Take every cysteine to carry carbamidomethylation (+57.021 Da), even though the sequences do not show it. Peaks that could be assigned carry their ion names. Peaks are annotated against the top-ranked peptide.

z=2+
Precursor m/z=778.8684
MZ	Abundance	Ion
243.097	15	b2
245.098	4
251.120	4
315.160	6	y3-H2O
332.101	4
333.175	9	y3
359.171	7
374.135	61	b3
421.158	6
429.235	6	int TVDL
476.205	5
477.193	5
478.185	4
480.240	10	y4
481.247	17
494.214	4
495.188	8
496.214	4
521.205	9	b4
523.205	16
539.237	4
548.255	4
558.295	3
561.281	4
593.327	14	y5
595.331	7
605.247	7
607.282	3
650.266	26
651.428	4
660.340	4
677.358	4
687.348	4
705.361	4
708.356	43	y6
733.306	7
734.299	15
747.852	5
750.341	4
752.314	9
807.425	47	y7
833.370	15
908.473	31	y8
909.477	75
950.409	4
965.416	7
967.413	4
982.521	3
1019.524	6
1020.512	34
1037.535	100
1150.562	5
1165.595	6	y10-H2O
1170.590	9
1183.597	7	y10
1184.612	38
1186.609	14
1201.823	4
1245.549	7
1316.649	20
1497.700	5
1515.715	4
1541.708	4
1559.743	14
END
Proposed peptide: [+26.0157]-TDMFQTVDLFEGK (prob. 90%)
Modified residues: an acetaldehyde adduct on the N-terminus | Calculated monoisotopic mass: 1555.7228 Da | Precursor error: -0.4 ppm | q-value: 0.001 | Species: Homo sapiens

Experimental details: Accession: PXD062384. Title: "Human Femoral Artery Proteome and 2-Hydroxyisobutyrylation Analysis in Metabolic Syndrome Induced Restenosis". Origin (species): Homo sapiens. Digest: trypsin. Source instrument: timsTOF Pro. Fragment m/z values are singly charged equivalents where a charge could be assigned, and as recorded otherwise.